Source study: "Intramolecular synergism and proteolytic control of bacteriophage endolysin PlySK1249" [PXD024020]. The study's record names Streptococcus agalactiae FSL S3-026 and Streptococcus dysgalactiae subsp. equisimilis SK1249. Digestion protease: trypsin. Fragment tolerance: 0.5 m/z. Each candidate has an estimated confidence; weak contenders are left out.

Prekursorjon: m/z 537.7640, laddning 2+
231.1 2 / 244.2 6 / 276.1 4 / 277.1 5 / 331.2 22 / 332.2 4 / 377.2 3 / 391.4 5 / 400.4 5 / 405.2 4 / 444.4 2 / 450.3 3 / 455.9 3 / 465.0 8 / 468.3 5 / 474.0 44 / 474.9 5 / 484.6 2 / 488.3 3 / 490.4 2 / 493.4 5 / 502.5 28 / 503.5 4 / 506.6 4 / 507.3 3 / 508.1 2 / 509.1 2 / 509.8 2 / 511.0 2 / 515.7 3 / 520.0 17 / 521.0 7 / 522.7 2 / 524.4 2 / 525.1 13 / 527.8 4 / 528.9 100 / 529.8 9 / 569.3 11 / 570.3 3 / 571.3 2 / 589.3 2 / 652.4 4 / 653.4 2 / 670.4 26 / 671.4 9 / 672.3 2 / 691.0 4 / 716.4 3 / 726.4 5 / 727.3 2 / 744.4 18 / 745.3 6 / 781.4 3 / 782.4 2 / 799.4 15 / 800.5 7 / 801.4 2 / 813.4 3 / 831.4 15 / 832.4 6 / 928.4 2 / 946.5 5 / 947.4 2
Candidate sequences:
- AGFETTHSPK	confident
Modified residues: none; Molecular formula: C47H71N13O16; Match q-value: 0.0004; Order not shown by the fragments: P9-K10
Peak annotations:
231.1 2 ? / 244.2 6 y2 / 276.1 4 b3 / 277.1 5 ? / 331.2 22 y3 / 332.2 4 ? / 377.2 3 a4 / 391.4 5 ? / 400.4 5 ? / 405.2 4 b4 / 444.4 2 ? / 450.3 3 y4-H2O / 455.9 3 ? / 465.0 8 ? / 468.3 5 y4 / 474.0 44 y8++ / 474.9 5 ? / 484.6 2 ? / 488.3 3 b5-H2O / 490.4 2 ? / 493.4 5 ? / 502.5 28 y9++ / 503.5 4 ? / 506.6 4 ? / 507.3 3 ? / 508.1 2 ? / 509.1 2 ? / 509.8 2 ? / 511.0 2 ? / 515.7 3 ? / 520.0 17 ? / 521.0 7 ? / 522.7 2 ? / 524.4 2 ? / 525.1 13 ? / 527.8 4 ? / 528.9 100 precursor-H2O++ / 529.8 9 ? / 569.3 11 y5 / 570.3 3 y5 M+1 / 571.3 2 ? / 589.3 2 b6-H2O / 652.4 4 y6-H2O / 653.4 2 ? / 670.4 26 y6 / 671.4 9 y6 M+1 / 672.3 2 ? / 691.0 4 ? / 716.4 3 a7 / 726.4 5 b7-H2O / 727.3 2 b7-H2O M+1 / 744.4 18 b7 / 745.3 6 b7 M+1 / 781.4 3 y7-H2O / 782.4 2 ? / 799.4 15 y7 / 800.5 7 y7 M+1 / 801.4 2 ? / 813.4 3 b8-H2O / 831.4 15 b8 / 832.4 6 b8 M+1 / 928.4 2 ? / 946.5 5 y8 / 947.4 2 y8 M+1